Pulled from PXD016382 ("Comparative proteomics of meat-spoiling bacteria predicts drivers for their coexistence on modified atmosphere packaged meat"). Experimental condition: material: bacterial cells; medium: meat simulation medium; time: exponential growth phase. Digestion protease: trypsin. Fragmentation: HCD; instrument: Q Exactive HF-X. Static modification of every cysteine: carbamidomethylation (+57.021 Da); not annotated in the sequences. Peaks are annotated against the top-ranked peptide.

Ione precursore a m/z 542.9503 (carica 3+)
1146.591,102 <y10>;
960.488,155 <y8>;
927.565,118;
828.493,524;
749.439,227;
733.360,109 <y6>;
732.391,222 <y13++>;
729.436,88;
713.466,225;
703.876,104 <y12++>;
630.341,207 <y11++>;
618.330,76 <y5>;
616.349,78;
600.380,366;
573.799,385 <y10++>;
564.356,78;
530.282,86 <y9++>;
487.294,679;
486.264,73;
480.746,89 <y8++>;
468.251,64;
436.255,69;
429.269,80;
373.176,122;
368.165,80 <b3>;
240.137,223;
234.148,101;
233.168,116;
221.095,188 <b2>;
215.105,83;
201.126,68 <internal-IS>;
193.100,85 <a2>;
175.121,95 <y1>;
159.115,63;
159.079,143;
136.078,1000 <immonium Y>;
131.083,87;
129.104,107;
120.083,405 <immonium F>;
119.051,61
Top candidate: YGFISVNLDKEGER
ID confidence: high, 99%
Modified residues: none | Precursor mass error: +14.8 ppm | Explained intensity: 48% | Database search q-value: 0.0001
Looks chimeric with: GTVDILPGVSK (2+), giving b2 159.079 | y2 234.148 | b4 373.176 | b5 486.264 | y5 487.294 | y6 600.380 | y7 713.466 | y8 828.493 | y9 927.565